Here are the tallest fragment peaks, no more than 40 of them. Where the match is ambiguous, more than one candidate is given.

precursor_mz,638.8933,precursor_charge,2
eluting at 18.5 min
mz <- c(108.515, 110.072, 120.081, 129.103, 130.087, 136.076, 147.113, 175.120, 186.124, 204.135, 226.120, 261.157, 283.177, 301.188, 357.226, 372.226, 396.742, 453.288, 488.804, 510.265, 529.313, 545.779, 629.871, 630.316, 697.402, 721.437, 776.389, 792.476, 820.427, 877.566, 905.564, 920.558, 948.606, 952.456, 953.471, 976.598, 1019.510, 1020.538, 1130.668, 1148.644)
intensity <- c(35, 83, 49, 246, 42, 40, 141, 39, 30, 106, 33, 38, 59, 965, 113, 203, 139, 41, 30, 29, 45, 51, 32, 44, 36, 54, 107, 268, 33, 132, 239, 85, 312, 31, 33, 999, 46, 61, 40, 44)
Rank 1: SLRPPVAAIAPGK (prob. 99%)
Mass error: +4.5 ppm
Share of listed intensity explained: 83%
Cleavages seen: 7 of 12
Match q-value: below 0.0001
Observed mass: 1275.772 Da
Order taken from the database: S1-R3, P4-A7
Fragment annotation:
976.598	b(10)
301.188	y(3)
948.606	a(10)
792.476	b(8)
129.103	y(1)-H2O
905.564	b(9)
372.226	y(4)
147.113	y(1)
396.742	b(8)^2+
877.566	a(9)
357.226	b(3)
204.135	y(2)
920.558	y(10)
283.177	y(3)-H2O
721.437	b(7)
130.087	y(1)-NH3
453.288	b(9)^2+
1130.668	b(12)
226.120	int(APG)
488.804	b(10)^2+
186.124	y(2)-H2O

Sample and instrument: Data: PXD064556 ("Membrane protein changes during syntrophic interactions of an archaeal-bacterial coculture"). The study's record names Nitratidesulfovibrio vulgaris str. Hildenborough and Methanococcus maripaludis S2. Sample conditions: material: whole cells; medium: CCMA medium, anaerobic, 37 °C; time: stationary phase. Proteins were subjected to digestion with trypsin. Fragmentation: HCD; instrument: Orbitrap Exploris 480.